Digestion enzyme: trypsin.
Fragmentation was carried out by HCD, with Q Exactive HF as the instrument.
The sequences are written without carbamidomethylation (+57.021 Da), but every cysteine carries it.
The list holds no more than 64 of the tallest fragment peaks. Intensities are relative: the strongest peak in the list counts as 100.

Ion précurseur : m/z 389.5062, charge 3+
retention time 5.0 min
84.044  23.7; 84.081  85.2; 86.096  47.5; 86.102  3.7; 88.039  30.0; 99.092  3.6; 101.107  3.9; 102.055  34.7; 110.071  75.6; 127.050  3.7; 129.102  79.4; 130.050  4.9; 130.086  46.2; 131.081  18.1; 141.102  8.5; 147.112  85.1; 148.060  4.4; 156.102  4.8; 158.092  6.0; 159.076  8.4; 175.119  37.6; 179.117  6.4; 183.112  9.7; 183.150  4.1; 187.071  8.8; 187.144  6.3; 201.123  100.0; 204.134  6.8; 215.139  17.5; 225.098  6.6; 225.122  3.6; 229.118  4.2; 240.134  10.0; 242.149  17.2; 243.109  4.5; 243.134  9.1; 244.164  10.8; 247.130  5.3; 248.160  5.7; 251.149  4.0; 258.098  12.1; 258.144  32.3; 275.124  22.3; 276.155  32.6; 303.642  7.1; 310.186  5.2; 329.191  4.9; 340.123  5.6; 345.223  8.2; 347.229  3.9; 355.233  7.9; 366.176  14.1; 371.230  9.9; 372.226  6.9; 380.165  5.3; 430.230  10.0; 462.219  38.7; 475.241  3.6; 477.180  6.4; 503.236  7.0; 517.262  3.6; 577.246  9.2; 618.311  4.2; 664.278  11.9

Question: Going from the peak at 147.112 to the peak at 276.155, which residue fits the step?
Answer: Spacing 129.043 -> glutamate (E), residue mass 129.043.

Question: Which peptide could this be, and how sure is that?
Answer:
#1 DLHHSN[+0.9840]GEEK (confidence 99%)

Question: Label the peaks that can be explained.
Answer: [(84.044, "immonium E-H2O"), (84.081, "immonium K-NH3"), (86.096, "immonium L/I"), (88.039, "a1"), (101.107, "immonium K"), (102.055, "immonium E"), (110.071, "immonium H"), (129.102, "y1-H2O"), (130.086, "y1-NH3"), (147.112, "y1"), (159.076, "int. GE-CO"), (187.071, "int. GE"), (201.123, "a2"), (225.098, "int. HS"), (229.118, "b2"), (247.130, "int. HH-CO"), (251.149, "int. LH"), (258.144, "y2-H2O"), (275.124, "int. HH"), (276.155, "y2"), (340.123, "int. HSN[+0.9840]"), (366.176, "b3"), (462.219, "y4"), (475.241, "a4"), (477.180, "int. HHSN[+0.9840]"), (503.236, "b4"), (577.246, "y5"), (664.278, "y6")]

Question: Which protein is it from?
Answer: Polypeptide N-acetylgalactosaminyltransferase 2 (GALNT2, Q10471, Homo sapiens), residues 55 to 64.

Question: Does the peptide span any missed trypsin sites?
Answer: The peptide contains none.

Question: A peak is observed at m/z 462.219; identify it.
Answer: m/z 462.219 is identified as y4, representing the last 4 residues (GEEK), charge 1+.